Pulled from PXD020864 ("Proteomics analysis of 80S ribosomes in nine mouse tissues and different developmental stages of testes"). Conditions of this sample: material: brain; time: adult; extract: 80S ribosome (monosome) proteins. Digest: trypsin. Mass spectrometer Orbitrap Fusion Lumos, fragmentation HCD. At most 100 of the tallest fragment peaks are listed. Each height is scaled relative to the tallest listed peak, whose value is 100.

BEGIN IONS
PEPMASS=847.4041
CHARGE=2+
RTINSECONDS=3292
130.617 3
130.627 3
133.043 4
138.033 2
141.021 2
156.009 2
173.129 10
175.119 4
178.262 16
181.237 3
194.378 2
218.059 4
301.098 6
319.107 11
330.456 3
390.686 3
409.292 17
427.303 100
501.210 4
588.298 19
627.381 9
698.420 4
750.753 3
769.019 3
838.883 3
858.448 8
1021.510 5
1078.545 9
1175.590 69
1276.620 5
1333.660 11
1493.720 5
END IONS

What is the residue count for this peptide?
15 residues.

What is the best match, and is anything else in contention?
1. TVC(cam)GTPGYC(cam)APEILR, confident, 99%

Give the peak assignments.
y10 (1175.590) | y10++ (588.298) | int C(cam)GT (319.107) | y12 (1333.660) | a2 (173.129) | y5 (627.381) | y9 (1078.545) | y7 (858.448) | int C(cam)GT-H2O (301.098) | y8 (1021.510) | y11 (1276.620) | b5-H2O (501.210) | y1 (175.119) | immonium C(cam) (133.043) | y6 (698.420) | int C(cam)G (218.059) | parent-NH3++ (838.883)

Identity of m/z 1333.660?
The peak at m/z 1333.660 comes from y12, that is, the last 12 residues (GTPGYCAPEILR), charge 1+.

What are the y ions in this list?
y1, y5, y6, y7, y8, y9, y10, y11 and y12.

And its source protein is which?
Calcium/calmodulin-dependent protein kinase type IV (Camk4, P08414), residues 196 to 210.

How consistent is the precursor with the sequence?
The error is -1.6 ppm, given a calculated m/z of 847.4055.